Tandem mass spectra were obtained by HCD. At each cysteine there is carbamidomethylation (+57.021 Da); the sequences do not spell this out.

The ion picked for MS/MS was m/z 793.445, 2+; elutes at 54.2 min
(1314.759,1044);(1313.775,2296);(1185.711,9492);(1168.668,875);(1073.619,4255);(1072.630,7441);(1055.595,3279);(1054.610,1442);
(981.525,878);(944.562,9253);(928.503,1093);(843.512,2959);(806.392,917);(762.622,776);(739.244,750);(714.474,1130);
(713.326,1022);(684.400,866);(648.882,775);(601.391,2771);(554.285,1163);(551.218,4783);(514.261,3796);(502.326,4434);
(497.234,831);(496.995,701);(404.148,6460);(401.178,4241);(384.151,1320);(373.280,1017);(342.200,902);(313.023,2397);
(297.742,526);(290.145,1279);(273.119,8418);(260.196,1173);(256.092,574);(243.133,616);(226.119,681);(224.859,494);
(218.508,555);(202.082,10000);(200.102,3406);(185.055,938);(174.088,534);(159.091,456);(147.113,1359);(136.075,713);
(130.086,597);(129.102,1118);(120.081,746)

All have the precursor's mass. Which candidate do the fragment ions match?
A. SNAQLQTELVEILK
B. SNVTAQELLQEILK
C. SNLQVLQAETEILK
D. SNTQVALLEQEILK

The answer is A.

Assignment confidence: high, 99%
Assignments:
* 147.113 = y1
* 260.196 = y2
* 373.280 = y3
* 502.326 = y4
* 601.391 = y5
* 714.474 = y6
* 843.512 = y7
* 944.562 = y8
* 1072.630 = y9
* 1185.711 = y10
* 1313.775 = y11
* 202.082 = b2
* 273.119 = b3
* 401.178 = b4
* 514.261 = b5
* 129.102 = y1-H2O
* 130.086 = y1-NH3
* 1054.610 = y9-H2O
* 1055.595 = y9-NH3
* 1168.668 = y10-NH3
* 185.055 = b2-NH3
* 256.092 = b3-NH3
* 384.151 = b4-NH3
* 497.234 = b5-NH3
* 174.088 = a2
* 200.102 = internal-AQ
* 243.133 = internal-EL
* 342.200 = internal-ELV